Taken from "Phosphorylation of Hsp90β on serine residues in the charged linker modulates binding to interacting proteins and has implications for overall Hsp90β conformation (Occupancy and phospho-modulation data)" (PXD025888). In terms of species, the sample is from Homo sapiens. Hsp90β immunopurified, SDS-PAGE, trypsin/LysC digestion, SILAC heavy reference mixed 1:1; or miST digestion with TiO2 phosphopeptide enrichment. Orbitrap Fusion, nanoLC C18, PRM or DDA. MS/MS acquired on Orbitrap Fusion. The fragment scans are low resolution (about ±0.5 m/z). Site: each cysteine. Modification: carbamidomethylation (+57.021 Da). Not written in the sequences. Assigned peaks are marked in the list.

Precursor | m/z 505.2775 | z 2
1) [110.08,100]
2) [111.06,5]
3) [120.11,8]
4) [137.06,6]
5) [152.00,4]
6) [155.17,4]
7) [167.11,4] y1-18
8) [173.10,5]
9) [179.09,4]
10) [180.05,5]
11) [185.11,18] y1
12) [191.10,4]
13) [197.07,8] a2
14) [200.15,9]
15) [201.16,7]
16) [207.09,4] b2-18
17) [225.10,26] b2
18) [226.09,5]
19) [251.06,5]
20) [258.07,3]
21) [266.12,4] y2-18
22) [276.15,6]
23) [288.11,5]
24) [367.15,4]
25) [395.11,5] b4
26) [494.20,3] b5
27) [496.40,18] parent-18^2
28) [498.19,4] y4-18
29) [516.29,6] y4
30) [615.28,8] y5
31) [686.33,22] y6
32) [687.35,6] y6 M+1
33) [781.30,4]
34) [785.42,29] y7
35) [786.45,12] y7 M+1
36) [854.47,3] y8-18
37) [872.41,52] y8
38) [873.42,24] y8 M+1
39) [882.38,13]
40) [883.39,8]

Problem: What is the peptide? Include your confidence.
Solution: HSVAVMTVR(+10)
Match probability: 99%
Could also be: none

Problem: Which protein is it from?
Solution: Serine/threonine-protein kinase RIO1 (RIOK1, Q9BRS2), residues 371 to 379.